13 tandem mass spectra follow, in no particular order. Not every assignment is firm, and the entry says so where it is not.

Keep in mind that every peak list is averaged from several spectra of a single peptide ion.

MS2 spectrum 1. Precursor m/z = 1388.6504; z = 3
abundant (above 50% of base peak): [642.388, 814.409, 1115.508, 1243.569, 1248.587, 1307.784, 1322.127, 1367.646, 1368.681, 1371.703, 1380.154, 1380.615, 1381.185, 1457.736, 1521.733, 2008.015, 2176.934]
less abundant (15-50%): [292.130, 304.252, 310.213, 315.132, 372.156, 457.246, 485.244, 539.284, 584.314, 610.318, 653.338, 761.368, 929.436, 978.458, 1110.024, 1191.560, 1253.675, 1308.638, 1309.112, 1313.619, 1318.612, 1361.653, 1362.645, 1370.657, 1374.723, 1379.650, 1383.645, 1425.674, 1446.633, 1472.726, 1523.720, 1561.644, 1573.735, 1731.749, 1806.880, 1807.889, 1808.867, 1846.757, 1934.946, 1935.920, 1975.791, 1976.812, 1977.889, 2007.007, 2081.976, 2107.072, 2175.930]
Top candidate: DAQVLDELMGERTDTFLFHYNFPPYSVGETGM[Oxidation]VGSPK - very likely
Peaks accounted for:
978.458 → y_10+
539.284 → y_11++
1521.733 → y_15+
761.368 → y_15++
1115.508 → y_20++
315.132 → b_3+
1573.735 → b_14+
1934.946 → b_17+
2081.976 → b_18+
1110.024 → b_19++
1191.560 → b_20++
1248.587 → b_21++
1322.127 → b_22++
1370.657 → b_23++
1457.736 → y_15-CH4SO+
1313.619 → b_22-NH3++
1361.653 → b_23-H2O++
1935.920 → b_17+ isotope

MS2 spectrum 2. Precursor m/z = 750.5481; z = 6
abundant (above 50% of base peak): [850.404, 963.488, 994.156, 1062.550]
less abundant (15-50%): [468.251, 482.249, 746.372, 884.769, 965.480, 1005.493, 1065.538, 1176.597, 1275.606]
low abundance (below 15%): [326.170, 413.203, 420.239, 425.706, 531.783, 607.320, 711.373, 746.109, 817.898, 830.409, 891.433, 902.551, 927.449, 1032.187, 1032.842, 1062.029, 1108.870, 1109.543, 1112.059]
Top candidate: ATHPTVENLVLETISLEYHEVLSAAFGHQVEEN[Deamidated]KHNALEK - likely; ATHPTVENLVLETISLEYHEVLSAAFGHQVEENKHN[Deamidated]ALEK - long shot
Peaks accounted for, taking the likeliest candidate:
711.373 → y_6+
420.239 → y_7++
1005.493 → y_18++
1062.029 → y_19++
927.449 → y_24+++
994.156 → y_26+++
1065.538 → y_28+++
607.320 → b_6+
850.404 → b_8+
425.706 → b_8++
963.488 → b_9+
482.249 → b_9++
1062.550 → b_10+
531.783 → b_10++

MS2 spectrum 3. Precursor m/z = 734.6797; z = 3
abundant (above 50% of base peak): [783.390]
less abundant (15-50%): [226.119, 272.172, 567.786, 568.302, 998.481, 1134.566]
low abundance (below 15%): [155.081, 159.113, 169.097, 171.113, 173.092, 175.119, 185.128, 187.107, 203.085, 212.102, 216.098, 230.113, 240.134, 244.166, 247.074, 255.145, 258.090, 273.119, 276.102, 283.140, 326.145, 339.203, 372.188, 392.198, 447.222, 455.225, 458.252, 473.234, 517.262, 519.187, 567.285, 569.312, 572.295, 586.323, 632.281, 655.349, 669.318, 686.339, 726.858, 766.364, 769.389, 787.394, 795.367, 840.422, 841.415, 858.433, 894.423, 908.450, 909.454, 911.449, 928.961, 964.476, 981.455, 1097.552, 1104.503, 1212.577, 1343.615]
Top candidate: ATQATLSN[Deamidated]AMDVSQPNNWPR - near certain
Peaks accounted for:
175.119 → y_1+
272.172 → y_2+
458.252 → y_3+
572.295 → y_4+
686.339 → y_5+
783.390 → y_6+
392.198 → y_6++
911.449 → y_7+
998.481 → y_8+
1097.552 → y_9+
1212.577 → y_10+
1343.615 → y_11+
173.092 → b_2+
372.188 → b_4+
473.234 → b_5+
586.323 → b_6+
255.145 → y_2-NH3+
766.364 → y_6-NH3+
894.423 → y_7-NH3+
981.455 → y_8-NH3+
155.081 → b_2-H2O+
283.140 → b_3-H2O+
455.225 → b_5-H2O+
159.113 → internal-VS-CO
169.097 → internal-VS-H2O
187.107 → internal-VS
203.085 → internal-AM
212.102 → internal-PN
216.098 → internal-SQ
226.119 → internal-QP
230.113 → internal-TQ
247.074 → internal-MD
326.145 → internal-PNN

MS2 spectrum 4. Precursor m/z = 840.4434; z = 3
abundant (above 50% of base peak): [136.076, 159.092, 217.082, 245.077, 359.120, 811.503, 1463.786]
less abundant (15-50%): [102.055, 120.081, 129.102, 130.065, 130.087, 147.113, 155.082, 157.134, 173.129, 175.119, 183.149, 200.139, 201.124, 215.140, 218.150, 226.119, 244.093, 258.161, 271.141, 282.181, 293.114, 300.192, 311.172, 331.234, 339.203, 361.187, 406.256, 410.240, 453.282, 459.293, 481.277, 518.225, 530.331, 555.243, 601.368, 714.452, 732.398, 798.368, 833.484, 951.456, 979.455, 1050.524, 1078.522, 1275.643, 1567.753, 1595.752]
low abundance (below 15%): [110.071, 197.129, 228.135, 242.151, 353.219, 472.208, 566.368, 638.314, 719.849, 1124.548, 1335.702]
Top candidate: DENITVVWVPGAYELPLAAGALAK, carrying a sodium ion in place of a proton (+21.982 Da) at an undetermined site - near certain
Peaks accounted for:
147.113 → y_1+
218.150 → y_2+
331.234 → y_3+
459.293 → y_5+
530.331 → y_6+
601.368 → y_7+
714.452 → y_8+
811.503 → y_9+
406.256 → y_9++
1463.786 → y_15+
732.398 → y_15++
245.077 → b_2+
359.120 → b_3+
472.208 → b_4+
129.102 → y_1-H2O+
130.087 → y_1-NH3+
200.139 → y_2-H2O+
201.124 → y_2-NH3+
555.243 → b_5-H2O+
217.082 → a_2+
155.082 → internal-PG
197.129 → internal-VP
215.140 → internal-IT
226.119 → internal-PGA
228.135 → internal-NI
242.151 → internal-GAL
244.093 → internal-EN
271.141 → internal-AAGA
282.181 → internal-PLA
300.192 → internal-TVV
353.219 → internal-PLAA
410.240 → internal-PLAAG
481.277 → internal-PLAAGA
102.055 → imm(E)
136.076 → imm(Y)
159.092 → imm(W)

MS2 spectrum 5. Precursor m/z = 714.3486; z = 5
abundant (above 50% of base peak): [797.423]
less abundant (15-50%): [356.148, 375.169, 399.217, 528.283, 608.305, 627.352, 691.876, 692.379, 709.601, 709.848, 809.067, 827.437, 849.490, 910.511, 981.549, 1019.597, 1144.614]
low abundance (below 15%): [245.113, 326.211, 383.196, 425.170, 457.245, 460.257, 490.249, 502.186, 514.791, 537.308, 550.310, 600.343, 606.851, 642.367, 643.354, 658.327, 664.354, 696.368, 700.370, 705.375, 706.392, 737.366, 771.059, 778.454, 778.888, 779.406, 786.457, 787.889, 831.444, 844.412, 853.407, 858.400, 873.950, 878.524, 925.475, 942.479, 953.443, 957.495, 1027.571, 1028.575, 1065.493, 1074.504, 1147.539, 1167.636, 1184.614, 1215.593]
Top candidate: DKNVAVFDTAFHQTMPEESYLYALPYNLYK - very likely
Peaks accounted for:
537.308 → y_4+
700.370 → y_5+
797.423 → y_6+
399.217 → y_6++
910.511 → y_7+
981.549 → y_8+
1144.614 → y_9+
457.245 → b_4+
528.283 → b_5+
627.352 → b_6+
737.366 → b_13++
787.889 → b_14++
853.407 → b_15++
1074.504 → b_19++
778.888 → b_14-H2O++
844.412 → b_15-H2O++
1065.493 → b_19-H2O++
356.148 → internal-PEE
375.169 → internal-PYN

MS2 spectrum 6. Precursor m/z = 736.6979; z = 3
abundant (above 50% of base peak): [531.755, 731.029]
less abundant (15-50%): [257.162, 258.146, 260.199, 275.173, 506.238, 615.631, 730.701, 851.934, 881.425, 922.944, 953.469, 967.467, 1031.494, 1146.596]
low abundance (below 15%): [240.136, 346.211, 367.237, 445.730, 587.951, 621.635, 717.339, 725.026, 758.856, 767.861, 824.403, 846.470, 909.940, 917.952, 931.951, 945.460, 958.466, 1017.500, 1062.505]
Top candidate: AYRDLRDGDHYATLNTAQK - near certain
Peaks accounted for:
275.173 → y_2+
346.211 → y_3+
846.470 → y_8+
1146.596 → y_10+
851.934 → y_15++
506.238 → b_4+
445.730 → b_7++
1062.505 → b_9+
531.755 → b_9++
717.339 → b_12++
767.861 → b_13++
824.403 → b_14++
881.425 → b_15++
931.951 → b_16++
967.467 → b_17++
1031.494 → b_18++
257.162 → y_2-H2O+
258.146 → y_2-NH3+
758.856 → b_13-H2O++
922.944 → b_16-H2O++
958.466 → b_17-H2O++
730.701 → p-H2O+++
731.029 → p-NH3+++

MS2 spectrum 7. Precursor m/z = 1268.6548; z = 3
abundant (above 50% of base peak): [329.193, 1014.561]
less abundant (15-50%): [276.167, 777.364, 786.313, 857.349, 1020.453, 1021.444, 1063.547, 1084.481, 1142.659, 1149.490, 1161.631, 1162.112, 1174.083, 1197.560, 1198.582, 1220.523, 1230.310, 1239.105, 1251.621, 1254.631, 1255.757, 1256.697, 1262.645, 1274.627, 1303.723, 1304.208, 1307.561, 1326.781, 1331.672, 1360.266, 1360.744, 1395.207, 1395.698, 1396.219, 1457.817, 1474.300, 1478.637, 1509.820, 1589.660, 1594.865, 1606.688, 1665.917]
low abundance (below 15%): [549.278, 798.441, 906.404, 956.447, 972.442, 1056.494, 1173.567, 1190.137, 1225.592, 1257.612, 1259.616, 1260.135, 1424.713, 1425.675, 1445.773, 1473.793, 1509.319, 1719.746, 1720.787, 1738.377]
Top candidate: DGFQSNHAGGILGGISSGQ[Deamidated]QIIAHMALKPTSSITVPGR - toss-up; DGFQSNHAGGILGGISSGQQ[Deamidated]IIAHMALKPTSSITVPGR - toss-up
Peaks accounted for, taking the likeliest candidate:
329.193 → y_3+
1014.561 → y_10+
1142.659 → y_11+
1255.757 → y_12+
1326.781 → y_13+
1457.817 → y_14+
1594.865 → y_15+
1665.917 → y_16+
1304.208 → y_26++
1360.744 → y_27++
1445.773 → y_29++
1474.300 → y_30++
1509.820 → y_31++
1230.310 → y_37+++
786.313 → b_7+
857.349 → b_8+
1084.481 → b_11+
1197.560 → b_12+
1424.713 → b_15+
1174.083 → b_24++
1331.672 → b_27++
1395.698 → b_28++
1738.377 → b_35++
798.441 → y_8-H2O+
1056.494 → a_11+
1262.645 → p-H2O+++
1198.582 → b_12+ isotope
1396.219 → b_28++ isotope

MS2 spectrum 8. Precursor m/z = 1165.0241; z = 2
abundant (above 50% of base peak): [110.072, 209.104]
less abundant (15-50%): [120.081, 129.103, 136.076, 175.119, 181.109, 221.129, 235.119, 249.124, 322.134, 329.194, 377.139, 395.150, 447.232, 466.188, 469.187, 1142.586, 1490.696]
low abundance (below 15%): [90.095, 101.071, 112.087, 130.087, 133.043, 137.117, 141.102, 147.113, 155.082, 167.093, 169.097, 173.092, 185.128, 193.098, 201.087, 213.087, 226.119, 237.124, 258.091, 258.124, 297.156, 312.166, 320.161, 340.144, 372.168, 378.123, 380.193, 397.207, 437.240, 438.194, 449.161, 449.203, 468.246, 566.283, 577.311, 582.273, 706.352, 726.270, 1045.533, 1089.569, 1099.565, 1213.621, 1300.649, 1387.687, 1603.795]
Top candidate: C[Carbamidomethyl]PHAMEICSSAPPLEEFTPGR - near certain
Peaks accounted for:
175.119 → y_1+
329.194 → y_3+
577.311 → y_5+
706.352 → y_6+
1045.533 → y_9+
1142.586 → y_10+
1213.621 → y_11+
1300.649 → y_12+
1387.687 → y_13+
1490.696 → y_14+
1603.795 → y_15+
258.091 → b_2+
395.150 → b_3+
466.188 → b_4+
726.270 → b_6+
312.166 → y_3-NH3+
377.139 → b_3-H2O+
133.043 → a_1+
438.194 → a_4+
141.102 → internal-AP-CO
155.082 → internal-PG
169.097 → internal-AP
181.109 → internal-HA-CO
209.104 → internal-HA
221.129 → internal-FT-CO
235.119 → internal-PH
249.124 → internal-FT
340.144 → internal-HAM
437.240 → internal-PPLE
469.187 → internal-HAME
566.283 → internal-PPLEE
110.072 → imm(H)
112.087 → imm(R-NH3)
120.081 → imm(F)

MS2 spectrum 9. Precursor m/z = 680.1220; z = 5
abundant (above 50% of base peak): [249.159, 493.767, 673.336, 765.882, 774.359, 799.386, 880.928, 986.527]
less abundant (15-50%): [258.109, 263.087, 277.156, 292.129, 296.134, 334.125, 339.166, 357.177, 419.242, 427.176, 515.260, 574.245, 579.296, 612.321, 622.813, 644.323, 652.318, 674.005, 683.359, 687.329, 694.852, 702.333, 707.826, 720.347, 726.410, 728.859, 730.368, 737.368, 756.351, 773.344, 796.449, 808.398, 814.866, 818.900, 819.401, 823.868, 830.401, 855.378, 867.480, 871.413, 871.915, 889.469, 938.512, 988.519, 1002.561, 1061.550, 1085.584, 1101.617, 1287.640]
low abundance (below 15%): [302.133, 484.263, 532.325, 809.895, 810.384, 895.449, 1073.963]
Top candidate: ASHMFLSPDKN[Deamidated]GQMTIYQ[Deamidated]TSGNPYGHIIMR - likely; ASHMFLSPDKN[Deamidated]GQMTIYQTSGN[Deamidated]PYGHIIMR - long shot
Peaks accounted for, taking the likeliest candidate:
419.242 → y_3+
532.325 → y_4+
726.410 → y_6+
889.469 → y_7+
986.527 → y_8+
493.767 → y_8++
579.296 → y_10++
622.813 → y_11++
673.336 → y_12++
819.401 → y_14++
296.134 → b_3+
427.176 → b_4+
574.245 → b_5+
687.329 → b_6+
774.359 → b_7+
871.413 → b_8+
707.826 → b_13++
773.344 → b_14++
823.868 → b_15++
728.859 → y_13-H2O++
810.384 → y_14-H2O++
756.351 → b_7-H2O+
814.866 → b_15-H2O++
249.159 → internal-IY-CO
277.156 → internal-IY

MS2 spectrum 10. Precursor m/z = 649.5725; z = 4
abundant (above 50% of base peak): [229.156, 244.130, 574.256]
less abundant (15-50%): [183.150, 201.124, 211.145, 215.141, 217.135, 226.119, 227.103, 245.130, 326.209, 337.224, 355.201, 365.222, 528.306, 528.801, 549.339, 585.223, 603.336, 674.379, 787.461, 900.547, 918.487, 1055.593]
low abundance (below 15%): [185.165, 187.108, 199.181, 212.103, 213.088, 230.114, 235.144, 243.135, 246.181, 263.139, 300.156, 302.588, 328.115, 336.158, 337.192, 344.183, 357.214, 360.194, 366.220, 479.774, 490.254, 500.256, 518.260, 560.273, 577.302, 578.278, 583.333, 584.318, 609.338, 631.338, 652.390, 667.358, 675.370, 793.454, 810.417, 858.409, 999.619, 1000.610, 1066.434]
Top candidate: DKPSYGMATDMQGN[Deamidated]VVLLALDEVK - very likely
Peaks accounted for:
246.181 → y_2+
490.254 → y_4+
603.336 → y_5+
674.379 → y_6+
787.461 → y_7+
900.547 → y_8+
999.619 → y_9+
244.130 → b_2+
1066.434 → b_10+
229.156 → y_2-NH3+
357.214 → y_3-H2O+
226.119 → b_2-H2O+
227.103 → b_2-NH3+
574.256 → b_5-NH3+
300.156 → internal-ALD
245.130 → b_2+ isotope
1000.610 → y_9+ isotope

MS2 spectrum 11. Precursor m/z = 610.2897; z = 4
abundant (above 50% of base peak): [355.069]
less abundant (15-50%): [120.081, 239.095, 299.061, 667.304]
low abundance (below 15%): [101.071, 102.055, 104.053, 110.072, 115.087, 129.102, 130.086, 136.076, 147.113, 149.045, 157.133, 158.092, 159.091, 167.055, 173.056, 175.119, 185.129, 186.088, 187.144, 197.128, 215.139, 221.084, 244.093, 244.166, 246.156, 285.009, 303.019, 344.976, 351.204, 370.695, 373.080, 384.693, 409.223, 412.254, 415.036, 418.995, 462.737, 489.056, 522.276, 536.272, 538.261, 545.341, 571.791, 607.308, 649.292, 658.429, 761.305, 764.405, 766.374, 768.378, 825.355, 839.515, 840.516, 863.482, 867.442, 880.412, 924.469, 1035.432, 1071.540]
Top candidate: DHRPYVVGFAAETN[Deamidated]NVEEYAR - likely; DHRPYVVGFAAETNN[Deamidated]VEEYAR - long shot
Peaks accounted for, taking the likeliest candidate:
175.119 → y_1+
246.156 → y_2+
409.223 → y_3+
538.261 → y_4+
667.304 → y_5+
766.374 → y_6+
880.412 → y_7+
768.378 → b_6+
384.693 → b_6++
867.442 → b_7+
924.469 → b_8+
462.737 → b_8++
1071.540 → b_9+
536.272 → b_9++
571.791 → b_10++
607.308 → b_11++
158.092 → y_1-NH3+
649.292 → y_5-H2O+
102.055 → imm(E)
110.072 → imm(H)
120.081 → imm(F)
136.076 → imm(Y)

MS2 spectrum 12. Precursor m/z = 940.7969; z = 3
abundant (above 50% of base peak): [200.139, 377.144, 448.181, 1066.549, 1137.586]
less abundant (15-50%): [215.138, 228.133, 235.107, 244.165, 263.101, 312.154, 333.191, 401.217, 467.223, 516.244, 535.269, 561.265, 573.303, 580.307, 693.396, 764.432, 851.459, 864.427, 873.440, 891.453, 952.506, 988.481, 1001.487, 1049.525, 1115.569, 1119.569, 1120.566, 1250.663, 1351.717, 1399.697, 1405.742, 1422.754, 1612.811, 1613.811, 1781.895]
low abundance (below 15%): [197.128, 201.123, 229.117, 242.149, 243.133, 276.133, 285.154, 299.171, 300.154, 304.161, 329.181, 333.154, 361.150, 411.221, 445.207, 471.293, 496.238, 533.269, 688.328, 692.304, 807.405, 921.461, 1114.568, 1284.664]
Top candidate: DFN[Deamidated]ALMAGETSFLATLANTSALLYER - near certain
Peaks accounted for:
304.161 → y_2+
467.223 → y_3+
580.307 → y_4+
693.396 → y_5+
764.432 → y_6+
851.459 → y_7+
952.506 → y_8+
1066.549 → y_9+
1137.586 → y_10+
1250.663 → y_11+
1351.717 → y_12+
1422.754 → y_13+
263.101 → b_2+
1049.525 → y_9-NH3+
1119.569 → y_10-H2O+
1120.566 → y_10-NH3+
235.107 → a_2+
299.171 → internal-LAN
300.154 → internal-N[Deamidated]AL

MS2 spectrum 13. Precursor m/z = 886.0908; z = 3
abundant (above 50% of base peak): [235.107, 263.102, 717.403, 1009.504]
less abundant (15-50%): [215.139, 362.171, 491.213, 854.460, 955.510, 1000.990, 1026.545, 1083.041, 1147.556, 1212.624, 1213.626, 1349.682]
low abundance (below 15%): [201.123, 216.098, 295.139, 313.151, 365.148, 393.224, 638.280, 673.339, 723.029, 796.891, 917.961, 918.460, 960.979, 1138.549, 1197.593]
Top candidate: DFVEFPSQIN[Deamidated]EHWATHPQVFAR - very likely
Peaks accounted for:
393.224 → y_3+
717.403 → y_6+
854.460 → y_7+
955.510 → y_8+
1026.545 → y_9+
1212.624 → y_10+
1349.682 → y_11+
1197.593 → y_20++
263.102 → b_2+
362.171 → b_3+
491.213 → b_4+
638.280 → b_5+
1000.990 → y_17-H2O++
235.107 → a_2+
216.098 → internal-SQ
295.139 → internal-PSQ-H2O
313.151 → internal-PSQ
1213.626 → y_10+ isotope

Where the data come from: Sample organism: Escherichia coli. Tandem mass spectra were obtained by HCD.